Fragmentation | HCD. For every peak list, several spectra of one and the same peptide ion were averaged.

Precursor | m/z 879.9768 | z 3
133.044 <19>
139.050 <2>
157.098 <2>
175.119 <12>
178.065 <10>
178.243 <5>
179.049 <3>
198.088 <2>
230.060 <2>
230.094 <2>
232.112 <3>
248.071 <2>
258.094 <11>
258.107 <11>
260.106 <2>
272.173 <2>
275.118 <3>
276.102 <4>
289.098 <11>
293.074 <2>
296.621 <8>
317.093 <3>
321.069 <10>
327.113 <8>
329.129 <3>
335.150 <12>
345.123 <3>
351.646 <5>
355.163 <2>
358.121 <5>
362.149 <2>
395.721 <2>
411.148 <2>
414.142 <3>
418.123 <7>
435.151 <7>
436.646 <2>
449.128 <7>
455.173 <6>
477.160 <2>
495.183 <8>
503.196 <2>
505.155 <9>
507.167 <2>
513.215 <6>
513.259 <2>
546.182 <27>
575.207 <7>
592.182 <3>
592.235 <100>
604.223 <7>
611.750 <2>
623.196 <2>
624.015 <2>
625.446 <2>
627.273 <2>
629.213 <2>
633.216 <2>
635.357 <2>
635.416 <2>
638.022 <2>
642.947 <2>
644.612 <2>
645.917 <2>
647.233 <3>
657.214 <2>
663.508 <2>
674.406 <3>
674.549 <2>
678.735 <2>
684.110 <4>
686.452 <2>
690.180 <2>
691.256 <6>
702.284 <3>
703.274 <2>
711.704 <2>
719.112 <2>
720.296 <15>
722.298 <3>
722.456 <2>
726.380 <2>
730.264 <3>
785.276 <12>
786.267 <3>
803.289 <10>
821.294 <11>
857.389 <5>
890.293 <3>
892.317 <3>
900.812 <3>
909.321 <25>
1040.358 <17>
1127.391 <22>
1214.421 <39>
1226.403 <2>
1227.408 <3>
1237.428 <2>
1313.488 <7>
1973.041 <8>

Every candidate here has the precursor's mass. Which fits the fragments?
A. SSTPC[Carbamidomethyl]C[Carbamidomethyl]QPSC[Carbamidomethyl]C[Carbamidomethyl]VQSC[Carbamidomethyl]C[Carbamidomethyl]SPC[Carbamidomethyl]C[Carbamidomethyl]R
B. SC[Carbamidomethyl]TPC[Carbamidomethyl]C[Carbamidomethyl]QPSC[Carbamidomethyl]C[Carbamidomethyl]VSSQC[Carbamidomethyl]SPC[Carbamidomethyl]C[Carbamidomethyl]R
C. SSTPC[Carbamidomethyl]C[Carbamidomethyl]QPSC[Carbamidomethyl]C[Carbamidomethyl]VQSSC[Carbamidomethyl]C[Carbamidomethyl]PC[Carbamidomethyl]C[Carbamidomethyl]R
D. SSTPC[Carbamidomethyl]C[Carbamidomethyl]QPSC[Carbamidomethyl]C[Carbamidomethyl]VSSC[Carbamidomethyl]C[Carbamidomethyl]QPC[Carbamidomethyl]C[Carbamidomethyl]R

The answer is D. Series b and y, matched ions: 9 for A, 6 for B, 9 for C and 12 for D.

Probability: 0.99
Fragment annotation: 133.044 is imm C(cam) | 175.119 is y1 | 230.060 is SC[Carbamidomethyl]-H2O internal | 230.094 is PC[Carbamidomethyl]-CO internal | 232.112 is C[Carbamidomethyl]V-CO internal | 248.071 is SC[Carbamidomethyl] internal | 258.094 is PC[Carbamidomethyl] internal | 258.107 is b3-H2O | 260.106 is C[Carbamidomethyl]V internal | 289.098 is C[Carbamidomethyl]Q internal | 293.074 is C[Carbamidomethyl]C[Carbamidomethyl]-CO internal | 296.621 is y4^2 | 321.069 is C[Carbamidomethyl]C[Carbamidomethyl] internal | 327.113 is PSC[Carbamidomethyl]-H2O internal | 335.150 is y2 | 345.123 is PSC[Carbamidomethyl] internal | 355.163 is b4-H2O | 418.123 is PC[Carbamidomethyl]C[Carbamidomethyl] internal | 449.128 is C[Carbamidomethyl]C[Carbamidomethyl]Q internal | 495.183 is y3 | 505.155 is PSC[Carbamidomethyl]C[Carbamidomethyl] internal | 507.167 is SC[Carbamidomethyl]C[Carbamidomethyl]V internal | 546.182 is PC[Carbamidomethyl]C[Carbamidomethyl]Q internal | 575.207 is y4-NH3 | 592.235 is y4 | 604.223 is PSC[Carbamidomethyl]C[Carbamidomethyl]V internal | 691.256 is PSC[Carbamidomethyl]C[Carbamidomethyl]VS internal | 703.274 is y5-NH3 | 720.296 is y5 | 730.264 is PC[Carbamidomethyl]C[Carbamidomethyl]QPS internal | 803.289 is b7-H2O | 821.294 is b7 | 900.812 is y14-NH3^2 | 909.321 is y14^2 | 1040.358 is y7 | 1127.391 is y8 | 1214.421 is y9 | 1313.488 is y10